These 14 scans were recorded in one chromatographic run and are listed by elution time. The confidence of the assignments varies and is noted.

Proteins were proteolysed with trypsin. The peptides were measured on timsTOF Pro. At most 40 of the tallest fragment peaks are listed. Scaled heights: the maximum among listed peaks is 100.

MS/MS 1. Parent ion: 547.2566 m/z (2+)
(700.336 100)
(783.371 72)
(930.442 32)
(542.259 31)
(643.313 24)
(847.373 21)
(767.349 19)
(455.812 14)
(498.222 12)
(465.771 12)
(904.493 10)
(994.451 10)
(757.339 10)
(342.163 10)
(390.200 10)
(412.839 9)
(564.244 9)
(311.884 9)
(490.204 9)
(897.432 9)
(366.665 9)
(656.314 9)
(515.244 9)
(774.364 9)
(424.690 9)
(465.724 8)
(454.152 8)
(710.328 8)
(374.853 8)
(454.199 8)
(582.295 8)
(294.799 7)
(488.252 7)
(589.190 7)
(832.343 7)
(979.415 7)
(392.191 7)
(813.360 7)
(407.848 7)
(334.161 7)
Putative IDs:
1) VFM[Oxidation]GTHTER, high
Error: -3.3 ppm
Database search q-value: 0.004
Order not fixed by the main ion series: H6-R9
Assignments: 700.336 -> y(6), 783.371 -> y(7)-CH4SO, 930.442 -> y(8)-CH4SO, 542.259 -> y(4), 643.313 -> y(5), 847.373 -> y(7), 994.451 -> y(8), 342.163 -> y(6)-NH3++, 488.252 -> b(5)-CH4SO

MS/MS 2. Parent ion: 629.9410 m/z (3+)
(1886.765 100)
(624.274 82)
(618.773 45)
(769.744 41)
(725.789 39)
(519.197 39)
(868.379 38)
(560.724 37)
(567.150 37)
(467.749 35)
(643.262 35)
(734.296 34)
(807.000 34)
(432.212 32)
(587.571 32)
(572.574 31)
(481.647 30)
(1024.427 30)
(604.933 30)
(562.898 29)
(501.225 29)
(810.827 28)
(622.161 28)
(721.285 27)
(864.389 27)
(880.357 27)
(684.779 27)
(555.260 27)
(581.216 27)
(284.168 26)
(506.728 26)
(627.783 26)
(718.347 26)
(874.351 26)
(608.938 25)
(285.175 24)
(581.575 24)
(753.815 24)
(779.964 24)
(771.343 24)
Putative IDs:
1) GPLDHDHDHEDQAHHK, fairly high
Error: -1.7 ppm
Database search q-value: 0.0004
Order not fixed by the main ion series: G1-L3, D4-H5, D6-D8, E10-A13, H15-K16
Assignments: 624.274 -> p-NH3+++, 725.789 -> b(13)-NH3++, 734.296 -> b(13)++, 1024.427 -> b(9), 501.225 -> y(8)++, 810.827 -> y(13)++, 864.389 -> y(7), 684.779 -> y(11)++, 284.168 -> y(2)

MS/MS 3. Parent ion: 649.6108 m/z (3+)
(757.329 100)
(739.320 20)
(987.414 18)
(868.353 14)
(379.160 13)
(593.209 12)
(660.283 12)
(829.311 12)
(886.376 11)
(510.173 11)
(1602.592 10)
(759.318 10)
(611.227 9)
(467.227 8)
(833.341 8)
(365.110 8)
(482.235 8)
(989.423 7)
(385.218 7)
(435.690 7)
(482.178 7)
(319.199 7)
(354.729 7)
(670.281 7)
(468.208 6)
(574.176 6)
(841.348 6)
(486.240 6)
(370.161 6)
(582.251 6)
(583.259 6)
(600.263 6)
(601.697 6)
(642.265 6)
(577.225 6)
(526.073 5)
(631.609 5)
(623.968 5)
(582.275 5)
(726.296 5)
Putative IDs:
1) QLNEDC[Carbamidomethyl]SLTEPC[Carbamidomethyl]DHTK, fairly high
Error: -2.1 ppm
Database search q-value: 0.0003
Order not fixed by the main ion series: Q1-D5, C6-L8, C12-D13, H14-K16
Assignments: 757.329 -> y(6), 739.320 -> y(6)-H2O, 987.414 -> y(8), 868.353 -> y(7)-H2O, 660.283 -> y(5), 829.311 -> b(7)-H2O, 886.376 -> y(7), 611.227 -> int(PC[Carbamidomethyl]DHT), 467.227 -> b(4)-H2O, 482.235 -> y(4)-H2O, 385.218 -> y(3), 468.208 -> b(4)-NH3, 841.348 -> b(14)-H2O++, 370.161 -> y(6)-H2O++, 582.251 -> b(5)-H2O, 600.263 -> b(5), 642.265 -> y(5)-H2O

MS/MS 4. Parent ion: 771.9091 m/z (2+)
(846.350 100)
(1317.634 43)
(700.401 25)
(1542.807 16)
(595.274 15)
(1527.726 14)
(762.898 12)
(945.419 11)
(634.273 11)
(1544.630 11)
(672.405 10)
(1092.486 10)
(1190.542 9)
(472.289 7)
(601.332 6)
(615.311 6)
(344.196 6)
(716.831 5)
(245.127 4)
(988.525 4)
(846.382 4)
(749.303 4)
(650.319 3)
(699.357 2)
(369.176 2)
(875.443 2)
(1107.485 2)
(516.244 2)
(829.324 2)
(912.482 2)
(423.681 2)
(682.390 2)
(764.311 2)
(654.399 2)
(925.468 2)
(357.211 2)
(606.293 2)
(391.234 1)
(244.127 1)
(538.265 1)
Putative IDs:
1) QNVNVLEQEKVDK, fairly high
Error: -0.8 ppm
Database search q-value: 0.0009
Order not fixed by the main ion series: Q1-V3, N4-V5, E7-Q8, E9-K13
Assignments: 1542.807 -> p, 762.898 -> p-H2O++, 601.332 -> y(10)++, 988.525 -> y(8), 699.357 -> y(12)-NH3++, 875.443 -> y(7), 925.468 -> b(8), 244.127 -> y(2)-H2O, 538.265 -> b(5)-NH3

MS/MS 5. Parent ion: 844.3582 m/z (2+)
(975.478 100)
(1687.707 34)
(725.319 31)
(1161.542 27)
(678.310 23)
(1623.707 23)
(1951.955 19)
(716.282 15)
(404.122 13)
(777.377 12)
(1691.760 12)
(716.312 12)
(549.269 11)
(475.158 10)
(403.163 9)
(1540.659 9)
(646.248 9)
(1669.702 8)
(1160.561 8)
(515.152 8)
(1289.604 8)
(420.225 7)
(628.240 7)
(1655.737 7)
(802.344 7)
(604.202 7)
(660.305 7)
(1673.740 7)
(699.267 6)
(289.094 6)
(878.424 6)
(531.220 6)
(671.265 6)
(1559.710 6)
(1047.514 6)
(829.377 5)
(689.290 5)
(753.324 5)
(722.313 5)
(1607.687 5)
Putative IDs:
1) M[Oxidation]PQASFQEM[Oxidation]GGMVDK, fairly high
Error: -2.0 ppm
Order not fixed by the main ion series: Q3-S5, F6-E8, M9-G10, G11-K15
Assignments: 1687.707 -> p, 549.269 -> y(5), 1540.659 -> y(14), 531.220 -> b(5), 753.324 -> y(7), 722.313 -> y(13)++

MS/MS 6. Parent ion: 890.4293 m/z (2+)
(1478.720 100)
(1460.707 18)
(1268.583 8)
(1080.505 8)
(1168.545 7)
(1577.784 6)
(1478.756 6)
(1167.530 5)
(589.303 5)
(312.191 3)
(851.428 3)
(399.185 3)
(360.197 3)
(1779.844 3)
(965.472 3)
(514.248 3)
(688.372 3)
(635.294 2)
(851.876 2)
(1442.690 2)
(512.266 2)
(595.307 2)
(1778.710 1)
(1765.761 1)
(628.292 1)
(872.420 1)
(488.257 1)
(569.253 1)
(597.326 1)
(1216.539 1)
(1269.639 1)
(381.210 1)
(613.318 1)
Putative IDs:
1) DSVPLTSDNYVTQGQR, high
Error: +0.3 ppm
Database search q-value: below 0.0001
Order not fixed by the main ion series: D1-S2, G14-R16
Assignments: 1478.720 -> y(13), 1460.707 -> y(13)-H2O, 1268.583 -> y(11), 1080.505 -> y(9), 1577.784 -> y(14), 1167.530 -> y(10), 589.303 -> y(5), 312.191 -> int(PLT), 851.428 -> y(7), 399.185 -> b(4), 360.197 -> y(3), 1779.844 -> p, 965.472 -> y(8), 514.248 -> int(PLTSD), 688.372 -> y(6), 512.266 -> b(5), 595.307 -> b(6)-H2O, 628.292 -> int(PLTSDN), 488.257 -> y(4), 613.318 -> b(6)

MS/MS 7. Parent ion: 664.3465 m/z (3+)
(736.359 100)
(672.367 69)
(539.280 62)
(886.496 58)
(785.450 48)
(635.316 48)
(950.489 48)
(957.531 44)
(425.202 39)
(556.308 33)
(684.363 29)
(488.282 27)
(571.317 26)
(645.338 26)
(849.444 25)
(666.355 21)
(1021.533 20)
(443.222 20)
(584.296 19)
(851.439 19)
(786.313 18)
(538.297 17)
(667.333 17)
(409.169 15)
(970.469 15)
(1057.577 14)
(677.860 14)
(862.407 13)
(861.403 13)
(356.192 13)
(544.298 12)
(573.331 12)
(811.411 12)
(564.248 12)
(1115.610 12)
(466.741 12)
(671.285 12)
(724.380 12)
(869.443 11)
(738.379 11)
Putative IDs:
1) QVTNLQQGTATLTM[Oxidation]AEIR, high
Error: +1.2 ppm
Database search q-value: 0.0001
Order not fixed by the main ion series: Q1-N4, Q7-G8, A15-R18
Assignments: 736.359 -> y(6), 672.367 -> y(6)-CH4SO, 539.280 -> b(5)-NH3, 886.496 -> y(8)-CH4SO, 785.450 -> y(7)-CH4SO, 635.316 -> y(5), 950.489 -> y(8), 957.531 -> y(9)-CH4SO, 556.308 -> b(5), 684.363 -> b(6), 488.282 -> y(4), 571.317 -> y(5)-CH4SO, 645.338 -> y(12)-H2O++, 849.444 -> y(7), 666.355 -> b(6)-H2O, 1021.533 -> y(9), 443.222 -> b(4), 851.439 -> b(8)-H2O, 538.297 -> b(5)-H2O, 667.333 -> b(6)-NH3, 356.192 -> int(NLQ), 466.741 -> y(8)-H2O++, 869.443 -> b(8)

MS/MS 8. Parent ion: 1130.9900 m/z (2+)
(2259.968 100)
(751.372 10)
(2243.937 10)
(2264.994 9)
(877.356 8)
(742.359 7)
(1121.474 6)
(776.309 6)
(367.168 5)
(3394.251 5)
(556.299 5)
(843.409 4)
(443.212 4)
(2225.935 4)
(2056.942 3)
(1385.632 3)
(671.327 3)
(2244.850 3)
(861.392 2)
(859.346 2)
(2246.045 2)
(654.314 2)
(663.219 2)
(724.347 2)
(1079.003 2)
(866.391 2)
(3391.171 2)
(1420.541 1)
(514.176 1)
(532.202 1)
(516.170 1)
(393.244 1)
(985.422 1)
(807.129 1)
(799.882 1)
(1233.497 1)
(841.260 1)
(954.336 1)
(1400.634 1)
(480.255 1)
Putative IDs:
1) EGEESMLTPDTQC[Carbamidomethyl]GEGFFVK, low
Assignments: 877.356 -> b(8), 776.309 -> b(7), 859.346 -> b(8)-H2O, 663.219 -> b(6), 514.176 -> b(5)-H2O, 393.244 -> y(3), 799.882 -> y(14)++

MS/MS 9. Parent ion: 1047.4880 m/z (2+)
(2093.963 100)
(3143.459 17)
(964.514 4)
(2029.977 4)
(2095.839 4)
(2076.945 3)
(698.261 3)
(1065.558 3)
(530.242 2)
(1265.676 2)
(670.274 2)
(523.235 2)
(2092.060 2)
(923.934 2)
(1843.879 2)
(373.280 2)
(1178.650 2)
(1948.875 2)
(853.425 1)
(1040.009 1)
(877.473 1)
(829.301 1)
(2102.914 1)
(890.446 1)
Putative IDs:
1) SYGGWM[Oxidation]MSLTSGVNSM[Oxidation]LLK, fairly high
Error: -0.8 ppm
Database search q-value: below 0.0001
Order not fixed by the main ion series: S1-Y2, G3-M6, G12-M16, L17-K19
Assignments: 2093.963 -> p, 964.514 -> y(9), 698.261 -> b(6), 1065.558 -> y(10), 1265.676 -> y(12), 1843.879 -> y(17), 373.280 -> y(3), 1178.650 -> y(11), 877.473 -> y(8), 829.301 -> b(7)

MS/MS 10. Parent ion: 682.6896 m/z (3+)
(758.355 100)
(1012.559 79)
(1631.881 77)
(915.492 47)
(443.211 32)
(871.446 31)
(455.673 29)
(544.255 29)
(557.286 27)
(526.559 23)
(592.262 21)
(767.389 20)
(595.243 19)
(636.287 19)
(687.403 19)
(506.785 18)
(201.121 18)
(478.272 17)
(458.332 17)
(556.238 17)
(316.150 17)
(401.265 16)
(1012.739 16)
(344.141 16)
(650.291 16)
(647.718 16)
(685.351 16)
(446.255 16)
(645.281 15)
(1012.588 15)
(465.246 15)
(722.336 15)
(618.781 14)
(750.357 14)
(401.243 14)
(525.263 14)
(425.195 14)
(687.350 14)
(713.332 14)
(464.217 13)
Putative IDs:
1) ISDIDVDLYPVENDVIVK, fairly high
Error: -4.8 ppm
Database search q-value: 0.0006
Order not fixed by the main ion series: I1-S2, I4-D5, V6-D7, P10-E12, N13-D14, V15-K18
Assignments: 758.355 -> b(7), 1012.559 -> y(9), 443.211 -> int(DIDV), 871.446 -> b(8), 544.255 -> b(5), 687.403 -> y(6), 506.785 -> y(9)++, 201.121 -> b(2), 458.332 -> y(4), 316.150 -> b(3)

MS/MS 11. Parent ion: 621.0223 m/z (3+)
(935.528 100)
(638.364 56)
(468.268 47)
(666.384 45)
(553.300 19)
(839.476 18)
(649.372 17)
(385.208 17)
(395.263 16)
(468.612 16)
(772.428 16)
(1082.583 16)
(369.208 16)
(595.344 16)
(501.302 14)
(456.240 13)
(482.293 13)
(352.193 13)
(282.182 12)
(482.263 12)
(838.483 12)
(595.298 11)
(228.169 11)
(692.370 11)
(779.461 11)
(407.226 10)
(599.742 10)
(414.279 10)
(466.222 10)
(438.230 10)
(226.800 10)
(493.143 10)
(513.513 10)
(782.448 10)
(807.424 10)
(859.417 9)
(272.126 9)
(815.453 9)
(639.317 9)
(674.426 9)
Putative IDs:
1) LPSSPLALFPSLHGPLSK, high
Error: -3.1 ppm
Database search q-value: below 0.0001
Order not fixed by the main ion series: L1-S3, S11-L12, G14-K18
Assignments: 935.528 -> y(9), 638.364 -> y(6), 468.268 -> y(9)++, 666.384 -> b(7), 553.300 -> int(PSSPLA), 385.208 -> b(4), 395.263 -> int(PLAL), 1082.583 -> y(10), 595.344 -> b(6), 501.302 -> y(5), 282.182 -> int(PLA), 482.263 -> b(5), 838.483 -> y(8), 779.461 -> b(8), 782.448 -> y(15)++, 272.126 -> int(PSS)

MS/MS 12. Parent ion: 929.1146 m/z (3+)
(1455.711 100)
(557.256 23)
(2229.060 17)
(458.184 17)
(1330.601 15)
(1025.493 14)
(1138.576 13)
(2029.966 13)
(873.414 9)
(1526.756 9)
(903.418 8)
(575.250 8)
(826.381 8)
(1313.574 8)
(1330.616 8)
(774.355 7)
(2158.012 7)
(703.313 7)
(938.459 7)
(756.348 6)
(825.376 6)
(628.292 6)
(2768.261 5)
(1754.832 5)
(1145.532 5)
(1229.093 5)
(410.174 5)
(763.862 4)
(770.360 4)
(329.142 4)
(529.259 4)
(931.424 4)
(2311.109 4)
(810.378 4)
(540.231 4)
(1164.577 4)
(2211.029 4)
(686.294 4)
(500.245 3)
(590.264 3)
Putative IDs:
1) NDVEVAQFQNNAPGYLSLSEEFWK, fairly high
Error: +6.8 ppm
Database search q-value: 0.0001
Order not fixed by the main ion series: N1-V3, P13-Y15, S19-K24
Assignments: 1455.711 -> y(12), 557.256 -> b(5), 2229.060 -> y(19), 458.184 -> b(4), 1330.601 -> b(12), 1025.493 -> y(8), 1138.576 -> y(9), 2029.966 -> y(17), 1526.756 -> y(13), 903.418 -> b(8), 1313.574 -> b(12)-NH3, 2158.012 -> y(18), 938.459 -> y(7), 756.348 -> b(7), 825.376 -> y(6), 628.292 -> b(6), 1754.832 -> y(15), 1229.093 -> y(21)++, 329.142 -> b(3), 529.259 -> a(5), 2311.109 -> y(20)-NH3, 540.231 -> b(5)-NH3, 1164.577 -> y(20)++, 2211.029 -> y(19)-H2O

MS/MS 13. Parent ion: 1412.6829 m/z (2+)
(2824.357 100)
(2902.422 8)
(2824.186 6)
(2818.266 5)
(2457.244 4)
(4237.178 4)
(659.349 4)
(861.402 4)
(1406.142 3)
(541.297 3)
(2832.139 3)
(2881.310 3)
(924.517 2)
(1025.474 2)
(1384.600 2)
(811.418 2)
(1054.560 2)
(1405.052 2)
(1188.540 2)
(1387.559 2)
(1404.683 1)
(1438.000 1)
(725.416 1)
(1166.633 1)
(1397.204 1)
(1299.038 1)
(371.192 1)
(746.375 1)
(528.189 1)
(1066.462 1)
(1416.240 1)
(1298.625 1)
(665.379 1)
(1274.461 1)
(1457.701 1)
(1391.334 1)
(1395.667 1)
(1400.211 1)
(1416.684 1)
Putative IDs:
1) VEQIAAIAQELNELDYYDSPSVNSR, fairly high
Error: -1.8 ppm
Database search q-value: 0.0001
Order not fixed by the main ion series: V1-E2, Q3-A5, A6-I7, A8-Q9, E10-L11, N12-Y17, P20-R25
Assignments: 2824.357 -> p, 659.349 -> y(6), 861.402 -> y(8), 541.297 -> b(5), 924.517 -> b(9), 725.416 -> b(7), 1166.633 -> b(11), 746.375 -> y(7), 1298.625 -> y(23)++

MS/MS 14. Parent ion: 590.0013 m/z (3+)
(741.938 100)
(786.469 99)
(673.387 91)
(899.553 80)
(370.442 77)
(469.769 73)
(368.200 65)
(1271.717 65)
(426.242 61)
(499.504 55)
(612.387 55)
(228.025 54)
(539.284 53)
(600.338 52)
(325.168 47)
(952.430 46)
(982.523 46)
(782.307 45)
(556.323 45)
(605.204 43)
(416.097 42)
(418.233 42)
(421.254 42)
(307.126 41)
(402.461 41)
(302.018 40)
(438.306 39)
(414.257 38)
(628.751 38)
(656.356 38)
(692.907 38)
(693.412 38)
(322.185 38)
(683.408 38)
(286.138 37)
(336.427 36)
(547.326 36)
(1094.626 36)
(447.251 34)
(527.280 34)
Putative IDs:
1) DGIVLAHYIIQGVELK, fairly high
Error: -6.2 ppm
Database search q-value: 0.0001
Order not fixed by the main ion series: D1-I3, V4-A6, H7-Y8, Q11-K16
Assignments: 741.938 -> y(13)++, 786.469 -> y(7), 673.387 -> y(6), 899.553 -> y(8), 600.338 -> y(10)++, 982.523 -> b(9), 421.254 -> int(VLAH), 656.356 -> y(6)-NH3, 322.185 -> int(LAH), 286.138 -> b(3)